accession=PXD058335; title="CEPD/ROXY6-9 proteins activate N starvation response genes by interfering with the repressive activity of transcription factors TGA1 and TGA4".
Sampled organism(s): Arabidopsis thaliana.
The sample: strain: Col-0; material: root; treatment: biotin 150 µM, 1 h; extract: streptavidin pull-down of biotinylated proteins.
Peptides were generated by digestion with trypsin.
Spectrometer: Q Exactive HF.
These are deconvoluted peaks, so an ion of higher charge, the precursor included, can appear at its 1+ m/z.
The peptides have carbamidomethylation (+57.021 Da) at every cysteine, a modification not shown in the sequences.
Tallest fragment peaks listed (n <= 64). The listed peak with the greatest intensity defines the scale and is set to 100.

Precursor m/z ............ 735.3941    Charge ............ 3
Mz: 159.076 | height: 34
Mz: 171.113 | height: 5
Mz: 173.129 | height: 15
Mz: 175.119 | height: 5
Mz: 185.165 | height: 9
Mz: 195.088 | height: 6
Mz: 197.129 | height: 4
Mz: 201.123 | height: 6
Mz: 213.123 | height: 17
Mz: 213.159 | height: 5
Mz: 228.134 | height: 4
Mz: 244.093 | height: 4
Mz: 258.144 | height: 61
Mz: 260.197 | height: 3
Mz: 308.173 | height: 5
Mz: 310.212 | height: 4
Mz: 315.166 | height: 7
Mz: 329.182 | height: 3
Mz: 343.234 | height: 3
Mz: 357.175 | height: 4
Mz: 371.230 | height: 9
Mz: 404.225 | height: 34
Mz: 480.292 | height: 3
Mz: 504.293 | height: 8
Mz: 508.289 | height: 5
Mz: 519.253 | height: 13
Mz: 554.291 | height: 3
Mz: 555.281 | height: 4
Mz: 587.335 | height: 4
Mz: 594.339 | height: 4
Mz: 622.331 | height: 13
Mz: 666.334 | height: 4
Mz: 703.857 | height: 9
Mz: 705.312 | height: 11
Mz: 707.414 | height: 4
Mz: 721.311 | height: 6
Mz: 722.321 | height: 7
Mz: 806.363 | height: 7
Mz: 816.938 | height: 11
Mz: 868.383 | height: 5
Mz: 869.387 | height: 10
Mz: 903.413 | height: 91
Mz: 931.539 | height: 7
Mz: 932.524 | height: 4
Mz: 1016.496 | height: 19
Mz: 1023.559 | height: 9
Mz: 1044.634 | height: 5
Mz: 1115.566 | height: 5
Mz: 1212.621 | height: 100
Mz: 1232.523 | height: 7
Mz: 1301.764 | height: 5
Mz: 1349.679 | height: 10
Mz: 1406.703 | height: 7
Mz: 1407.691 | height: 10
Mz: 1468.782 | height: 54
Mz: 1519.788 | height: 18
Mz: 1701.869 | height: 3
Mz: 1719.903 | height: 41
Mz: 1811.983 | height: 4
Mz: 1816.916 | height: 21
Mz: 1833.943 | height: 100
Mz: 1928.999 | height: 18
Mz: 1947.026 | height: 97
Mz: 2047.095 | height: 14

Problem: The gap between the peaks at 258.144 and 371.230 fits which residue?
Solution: The difference is 113.086, which corresponds to leucine or isoleucine (L/I), residue mass 113.084.

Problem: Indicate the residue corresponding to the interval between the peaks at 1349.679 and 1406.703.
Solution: The gap equals 57.024 and corresponds to glycine (G), which has a residue mass of 57.021.

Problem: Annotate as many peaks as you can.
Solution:
* 175.119 = y1 +R
* 404.225 = y4 +GAT
* 519.253 = y5 +N[Deamidated]
* 705.312 = y7 +GE
* 806.363 = y8 +T
* 903.413 = y9 +P
* 1016.496 = y10 +L
* 1115.566 = y11 +V
* 1212.621 = y12 +P
* 1349.679 = y13 +H
* 1406.703 = y14 +G
* 703.857 = y14^2
* 1519.788 = y15 +I
* 816.938 = y16^2 +L
* 1719.903 = y17 +S
* 1833.943 = y18 +N
* 1947.026 = y19 +L
* 1023.559 = y20^2 +V
* 159.076 = b2 +SA
* 258.144 = b3 +V
* 371.230 = b4 +L
* 1301.764 = b13
* 1928.999 = b20
* 666.334 = y13-H2O^2
* 1816.916 = y18-NH3
* 554.291 = b6-H2O
* 555.281 = b6-NH3
* 343.234 = a4
* 171.113 = int. AV
* 173.129 = int. SL-CO
* 185.165 = int. VL-CO
* 195.088 = int. GH
* 197.129 = int. PV
* 201.123 = int. SL
* 213.159 = int. VL
* 228.134 = int. LN
* 244.093 = int. N[Deamidated]GA
* 308.173 = int. IGH
* 310.212 = int. PVL
* 315.166 = int. LNS

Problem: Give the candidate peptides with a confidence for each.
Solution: SAVLNSLIGHPVLPTGEN[Deamidated]GATR
How sure: 99%
Other candidates: none in contention

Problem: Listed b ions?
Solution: b2, b3, b4, b13 and b20.

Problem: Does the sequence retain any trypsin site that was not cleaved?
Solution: The peptide contains none.

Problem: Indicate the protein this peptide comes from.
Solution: Dynamin-2A (DRP2A, Q9SE83), residues 52 to 73 (shared; other genes: 7).

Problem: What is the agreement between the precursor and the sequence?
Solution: m/z (calc) = 735.3938; error = +0.4 ppm.